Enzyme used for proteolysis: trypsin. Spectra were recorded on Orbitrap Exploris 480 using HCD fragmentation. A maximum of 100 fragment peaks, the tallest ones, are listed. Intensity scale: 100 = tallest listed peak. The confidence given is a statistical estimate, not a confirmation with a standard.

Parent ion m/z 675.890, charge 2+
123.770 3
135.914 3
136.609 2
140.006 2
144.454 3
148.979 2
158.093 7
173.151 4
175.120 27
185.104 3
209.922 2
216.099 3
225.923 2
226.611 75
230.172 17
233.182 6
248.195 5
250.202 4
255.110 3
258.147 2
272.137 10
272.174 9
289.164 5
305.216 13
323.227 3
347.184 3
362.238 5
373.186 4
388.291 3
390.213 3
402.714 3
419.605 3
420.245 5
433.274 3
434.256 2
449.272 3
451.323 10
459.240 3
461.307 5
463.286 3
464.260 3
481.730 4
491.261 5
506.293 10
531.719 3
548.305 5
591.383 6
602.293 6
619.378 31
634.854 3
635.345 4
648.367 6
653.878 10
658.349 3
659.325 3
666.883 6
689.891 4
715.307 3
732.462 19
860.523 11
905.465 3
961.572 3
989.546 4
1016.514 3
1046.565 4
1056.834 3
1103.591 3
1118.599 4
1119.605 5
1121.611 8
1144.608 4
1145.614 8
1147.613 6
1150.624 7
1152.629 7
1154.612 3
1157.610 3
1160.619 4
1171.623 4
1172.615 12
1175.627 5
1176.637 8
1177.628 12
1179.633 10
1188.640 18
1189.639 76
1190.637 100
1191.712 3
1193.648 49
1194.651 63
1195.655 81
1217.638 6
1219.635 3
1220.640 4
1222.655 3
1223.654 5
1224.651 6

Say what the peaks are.
y1 +R: 175.120
y2 +N: 289.164
y3 +T: 390.213
y4 +T: 491.261
y9: 989.546
b1 +(+304.21)-G: 362.238
b2 +S: 449.272
b3 +G: 506.293
b4 +I: 619.378
b5 +I: 732.462
b6 +Q: 860.523
b7 +T: 961.572
y1-17: 158.093
y2-17: 272.137
y3-17: 373.186
y5-17: 602.293
a4: 591.383
precursor-18^2: 666.883
intact tag: 305.216

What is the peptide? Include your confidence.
{"(+304.21)-GSGIIQTTNR": 0.99}